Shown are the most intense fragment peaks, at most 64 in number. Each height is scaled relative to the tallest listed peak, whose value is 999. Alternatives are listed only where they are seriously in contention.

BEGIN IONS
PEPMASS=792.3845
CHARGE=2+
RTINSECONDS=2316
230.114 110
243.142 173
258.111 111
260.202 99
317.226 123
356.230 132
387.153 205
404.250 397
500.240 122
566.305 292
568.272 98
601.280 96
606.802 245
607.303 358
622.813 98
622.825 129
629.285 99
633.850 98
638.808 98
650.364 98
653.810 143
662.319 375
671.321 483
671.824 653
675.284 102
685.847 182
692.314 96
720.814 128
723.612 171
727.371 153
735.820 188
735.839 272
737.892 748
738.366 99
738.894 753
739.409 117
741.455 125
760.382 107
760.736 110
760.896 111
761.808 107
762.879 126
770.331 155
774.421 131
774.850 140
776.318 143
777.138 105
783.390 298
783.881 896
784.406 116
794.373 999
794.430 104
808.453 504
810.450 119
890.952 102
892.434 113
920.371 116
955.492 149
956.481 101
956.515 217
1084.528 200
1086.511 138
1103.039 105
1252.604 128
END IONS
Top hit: IEEQEM[+15.9949]GSFLSVAK
Confidence: 0.99
Runners-up: none
Mods: oxidation on M6 | Chemical formula: C68H110N16O25S | Error: -0.3 ppm | Intensity explained: 42%
Peak annotations:
783.881	p-NH3^2
671.824	y_12^2 13C
808.453	y_8
671.321	y_12^2
404.250	y_4
662.319	y_12-H2O^2
607.303	y_11^2 13C
783.390	p-H2O^2
735.839	y_13^2
606.802	y_11^2
387.153	int EEQ
1084.528	y_10
955.492	y_9
776.318	b_6
500.240	b_4
920.371	b_8
760.382	p-CH4SO^2
629.285	b_5
601.280	a_5

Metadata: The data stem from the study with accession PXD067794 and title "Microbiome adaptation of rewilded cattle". This sample is of Bos taurus origin. Recorded for this sample: material: feces; setting: rewilded free-ranging herd, forest and coastal foraging; extract: microbial cell protein, in-gel tryptic digest. The digesting enzyme was trypsin. The instrument was timsTOF Pro.